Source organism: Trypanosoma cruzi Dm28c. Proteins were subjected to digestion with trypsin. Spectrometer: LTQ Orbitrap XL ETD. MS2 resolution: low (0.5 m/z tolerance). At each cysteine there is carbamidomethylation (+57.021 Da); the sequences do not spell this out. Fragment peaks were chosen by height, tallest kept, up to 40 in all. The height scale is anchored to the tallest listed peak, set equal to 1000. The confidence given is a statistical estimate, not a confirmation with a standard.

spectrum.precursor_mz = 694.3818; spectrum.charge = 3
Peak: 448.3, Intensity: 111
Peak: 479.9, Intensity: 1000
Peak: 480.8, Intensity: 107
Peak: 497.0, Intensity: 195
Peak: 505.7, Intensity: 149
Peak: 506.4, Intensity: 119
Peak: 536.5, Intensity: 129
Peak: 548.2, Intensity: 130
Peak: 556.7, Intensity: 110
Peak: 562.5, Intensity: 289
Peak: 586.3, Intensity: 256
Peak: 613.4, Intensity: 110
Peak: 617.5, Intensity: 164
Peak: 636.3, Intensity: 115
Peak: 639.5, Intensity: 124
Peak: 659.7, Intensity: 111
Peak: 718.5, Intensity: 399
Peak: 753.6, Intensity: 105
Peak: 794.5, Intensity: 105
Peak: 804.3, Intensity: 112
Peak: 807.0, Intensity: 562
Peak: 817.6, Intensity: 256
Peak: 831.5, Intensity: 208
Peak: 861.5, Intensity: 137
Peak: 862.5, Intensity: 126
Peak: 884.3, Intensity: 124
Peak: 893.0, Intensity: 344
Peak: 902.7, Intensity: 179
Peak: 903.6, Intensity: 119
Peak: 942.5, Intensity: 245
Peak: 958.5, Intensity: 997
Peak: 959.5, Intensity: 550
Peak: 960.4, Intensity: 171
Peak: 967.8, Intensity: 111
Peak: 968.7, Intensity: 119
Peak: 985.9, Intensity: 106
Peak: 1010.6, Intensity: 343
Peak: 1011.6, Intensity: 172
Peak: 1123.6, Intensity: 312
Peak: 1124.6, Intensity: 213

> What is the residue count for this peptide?
20 residues.

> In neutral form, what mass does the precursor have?
2080.124 Da, obtained as 3 × (m/z − 1.00728).

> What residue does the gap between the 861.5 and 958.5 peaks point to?
The observed gap, 97.0, agrees with the residue mass of proline (P), 97.1.

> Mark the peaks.
448.3	y4+
804.3	y7+ +EVQ
861.5	y8+ +G
958.5	y9+ +P
479.9	y9++
536.5	y10++ +L
794.5	b8+
1010.6	b10+ +SE
505.7	b10++
1123.6	b11+ +L
562.5	b11++
639.5	b13++ +PG
753.6	b15++ +EV
817.6	b16++ +Q
902.7	b18++ +GL
497.0	b10-H2O++
959.5	y9+ M+1
1011.6	b10+ M+1
1124.6	b11+ M+1

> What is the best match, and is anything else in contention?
{"GVAEKPVISELPGEVQGLMK": "99%"}

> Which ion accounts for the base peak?
m/z 479.9 = y9++; the last 9 residues (PGEVQGLMK), charge 2+.

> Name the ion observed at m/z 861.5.
The ion observed at m/z 861.5 is y8+. It represents the last 8 residues (GEVQGLMK), charge 1+.

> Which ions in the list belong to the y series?
y4, y7, y8, y9 and y10.